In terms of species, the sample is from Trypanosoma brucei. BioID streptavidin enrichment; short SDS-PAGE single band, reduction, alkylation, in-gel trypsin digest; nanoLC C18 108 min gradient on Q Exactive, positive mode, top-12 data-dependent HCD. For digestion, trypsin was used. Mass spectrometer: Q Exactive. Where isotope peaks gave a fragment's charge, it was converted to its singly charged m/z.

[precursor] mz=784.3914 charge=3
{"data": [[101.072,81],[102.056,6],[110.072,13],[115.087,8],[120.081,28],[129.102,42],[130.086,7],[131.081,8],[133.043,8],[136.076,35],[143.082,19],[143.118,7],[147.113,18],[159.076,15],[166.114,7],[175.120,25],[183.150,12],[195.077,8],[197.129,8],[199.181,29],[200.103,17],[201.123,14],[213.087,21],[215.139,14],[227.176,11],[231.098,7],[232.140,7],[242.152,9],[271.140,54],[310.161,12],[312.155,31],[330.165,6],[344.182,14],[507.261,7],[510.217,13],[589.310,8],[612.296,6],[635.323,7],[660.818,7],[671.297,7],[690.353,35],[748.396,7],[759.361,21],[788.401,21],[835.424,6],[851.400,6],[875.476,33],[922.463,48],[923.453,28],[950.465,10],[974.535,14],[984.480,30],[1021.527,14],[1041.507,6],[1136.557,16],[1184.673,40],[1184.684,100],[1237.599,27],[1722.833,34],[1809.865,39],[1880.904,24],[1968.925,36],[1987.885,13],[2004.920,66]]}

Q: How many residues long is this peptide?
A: Number of residues: 21.

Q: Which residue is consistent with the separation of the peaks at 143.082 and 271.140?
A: The gap is 128.058, which matches glutamine (Q), residue mass 128.059.

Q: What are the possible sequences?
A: AAQLSASFC(+57.02)C(+57.02)APLVK(+57.02)TQTQGR [highly likely]

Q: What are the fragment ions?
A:
| m/z | ion |
|---|---|
| 101.072 | imm(Q) |
| 115.087 | a2 |
| 120.081 | imm(F) |
| 133.043 | imm(C(cam)) |
| 143.082 | b2 |
| 175.120 | y1 |
| 232.140 | y2 |
| 271.140 | b3 |
| 589.310 | y5 |
| 612.296 | b7-NH3 |
| 690.353 | y6 |
| 759.361 | b8-NH3 |
| 788.401 | y13++ |
| 875.476 | y7 |
| 974.535 | y8 |
| 984.480 | y17++ |
| 1184.673 | y10 |
| 1722.833 | y14 |
| 1809.865 | y15 |
| 1880.904 | y16 |

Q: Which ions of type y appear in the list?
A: y1, y2, y5, y6, y7, y8, y10, y13, y14, y15, y16 and y17.

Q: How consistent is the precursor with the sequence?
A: That is an error of +0.1 ppm, since the calculated m/z is 784.3913.